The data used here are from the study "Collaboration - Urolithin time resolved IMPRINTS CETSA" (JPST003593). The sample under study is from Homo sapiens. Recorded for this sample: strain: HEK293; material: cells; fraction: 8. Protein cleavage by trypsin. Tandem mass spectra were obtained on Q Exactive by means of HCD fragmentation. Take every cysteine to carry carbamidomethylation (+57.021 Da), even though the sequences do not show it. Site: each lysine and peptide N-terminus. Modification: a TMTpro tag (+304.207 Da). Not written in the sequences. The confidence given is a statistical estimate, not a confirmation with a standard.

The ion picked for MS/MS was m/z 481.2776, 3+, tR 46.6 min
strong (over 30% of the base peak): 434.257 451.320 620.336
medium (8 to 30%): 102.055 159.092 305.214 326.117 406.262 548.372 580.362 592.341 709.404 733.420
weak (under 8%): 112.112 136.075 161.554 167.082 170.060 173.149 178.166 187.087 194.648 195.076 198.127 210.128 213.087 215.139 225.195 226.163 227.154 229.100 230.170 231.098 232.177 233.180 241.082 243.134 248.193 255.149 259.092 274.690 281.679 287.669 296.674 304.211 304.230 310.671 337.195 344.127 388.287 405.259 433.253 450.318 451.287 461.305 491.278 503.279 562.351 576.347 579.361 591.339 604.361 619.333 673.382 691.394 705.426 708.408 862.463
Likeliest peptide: MPSIEEK 85%
Calculated monoisotopic mass: 1440.8143 Da
Explained intensity: 46%
Bond coverage: 4 of 6
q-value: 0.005
Peak labels: 102.06 (imm E); 226.16 (y1(2+)); 281.68 (y2-18(2+)); 305.21 (tag ion); 451.32 (y1); 562.35 (y2-18); 580.36 (y2); 592.34 (a3); 620.34 (b3); 691.39 (y3-18); 705.43 (a4); 709.40 (y3); 733.42 (b4); 862.46 (b5)